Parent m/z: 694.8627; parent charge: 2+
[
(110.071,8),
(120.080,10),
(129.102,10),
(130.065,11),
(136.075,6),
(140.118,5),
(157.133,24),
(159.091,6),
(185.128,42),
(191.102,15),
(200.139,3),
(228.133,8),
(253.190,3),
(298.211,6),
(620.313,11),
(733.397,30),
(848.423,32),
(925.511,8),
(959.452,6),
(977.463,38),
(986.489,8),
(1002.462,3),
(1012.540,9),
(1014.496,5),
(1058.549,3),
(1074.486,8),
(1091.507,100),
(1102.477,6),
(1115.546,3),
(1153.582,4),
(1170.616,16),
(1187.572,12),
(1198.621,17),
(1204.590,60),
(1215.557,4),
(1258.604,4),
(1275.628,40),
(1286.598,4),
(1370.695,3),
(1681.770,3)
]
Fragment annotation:
m/z 191.102: y2
m/z 620.313: y5
m/z 733.397: y6
m/z 848.423: y7
m/z 977.463: y8
m/z 1091.507: y9
m/z 1204.590: y10
m/z 1275.628: y11
m/z 185.128: b2
m/z 298.211: b3
m/z 925.511: b8
m/z 1012.540: b9
m/z 1198.621: b10
m/z 959.452: y8-H2O
m/z 1074.486: y9-NH3
m/z 1187.572: y10-NH3
m/z 1258.604: y11-NH3
m/z 157.133: a2
m/z 1170.616: a10
m/z 200.139: int LN-CO
m/z 228.133: int LN
m/z 159.091: imm(W)
Candidate sequences: {"LALNEDLRSWTA": 0.50, "IALNEDLRSWTA": 0.50}
Neutral mass: 1387.711 Da

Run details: The sample was prepared from Bos taurus. Immunopeptidomics of Theileria parva-infected bovine lymphocyte cell lines with defined BoLA genotypes, to identify parasite peptides presented by BoLA-I and BoLA-DR as candidate T-cell antigens. These runs hold BoLA-DR (ILA-21) eluted peptides from individual cell lines, split into pooled odd and even HPLC fractions. There was no protease digestion in this experiment.